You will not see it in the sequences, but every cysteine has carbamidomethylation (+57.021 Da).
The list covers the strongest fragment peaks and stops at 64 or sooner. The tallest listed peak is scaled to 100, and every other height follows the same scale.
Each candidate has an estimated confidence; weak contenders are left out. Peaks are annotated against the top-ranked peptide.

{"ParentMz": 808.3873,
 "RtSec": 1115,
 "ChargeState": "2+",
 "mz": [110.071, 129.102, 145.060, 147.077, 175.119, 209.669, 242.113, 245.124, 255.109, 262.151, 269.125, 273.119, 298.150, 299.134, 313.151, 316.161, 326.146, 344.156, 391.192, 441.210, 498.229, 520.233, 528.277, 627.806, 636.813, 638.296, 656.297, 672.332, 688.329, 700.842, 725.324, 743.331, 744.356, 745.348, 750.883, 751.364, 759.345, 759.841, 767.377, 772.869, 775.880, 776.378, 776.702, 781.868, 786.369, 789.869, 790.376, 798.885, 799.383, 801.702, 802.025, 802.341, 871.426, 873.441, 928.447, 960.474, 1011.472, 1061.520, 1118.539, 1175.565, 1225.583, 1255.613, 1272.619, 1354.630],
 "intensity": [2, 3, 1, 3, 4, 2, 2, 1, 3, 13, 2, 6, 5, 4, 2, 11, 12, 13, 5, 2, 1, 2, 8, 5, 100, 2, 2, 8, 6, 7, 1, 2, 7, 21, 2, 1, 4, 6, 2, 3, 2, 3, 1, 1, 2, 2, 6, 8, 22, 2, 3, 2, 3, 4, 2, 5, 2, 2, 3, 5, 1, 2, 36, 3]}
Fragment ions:
  175.119 y1 +R
  262.151 y2 +S
  391.192 y3 +E
  520.233 y4 +E
  688.329 y6 +PA
  745.348 y7 +G
  873.441 y8 +K
  960.474 y9 +S
  1061.520 y10 +T
  1118.539 y11 +G
  1175.565 y12 +G
  1272.619 y13 +P
  636.813 y13²⁺
  672.332 y14²⁺ +A
  700.842 y15²⁺ +G
  744.356 y16²⁺ +S
  772.869 y17²⁺ +G
  273.119 b4
  344.156 b5 +A
  441.210 b6 +P
  498.229 b7 +G
  656.297 b9 +GT
  743.331 b10 +S
  871.426 b11 +K
  928.447 b12 +G
  1225.583 b15 +PAE
  1354.630 b16 +E
  245.124 y2-NH3
  627.806 y13-H2O²⁺
  255.109 b4-H2O
  326.146 b5-H2O
  725.324 b10-H2O
  316.161 a5
  799.383 precursor-H2O²⁺
  145.060 int. GS
  313.151 int. SGAP
  528.277 int. PGGTSK
Matches: {"AGSGAPGGTSKGPAEESR": "99%"}
Modifications: none; Formula: C64H106N22O27; Theoretical neutral mass: 1614.7598 Da; Precursor mass error: +0.2 ppm; Source protein: Tyrosine-protein kinase ABL1 (ABL1, P00519); Location: 857-874; Species: Homo sapiens

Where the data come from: Taxon: Homo sapiens. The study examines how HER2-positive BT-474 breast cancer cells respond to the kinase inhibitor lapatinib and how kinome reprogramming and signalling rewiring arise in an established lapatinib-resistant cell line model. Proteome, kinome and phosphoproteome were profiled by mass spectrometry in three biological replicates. Recorded for this sample: material: cultured breast cancer cells. Digestion was done with trypsin. Fragmentation | HCD.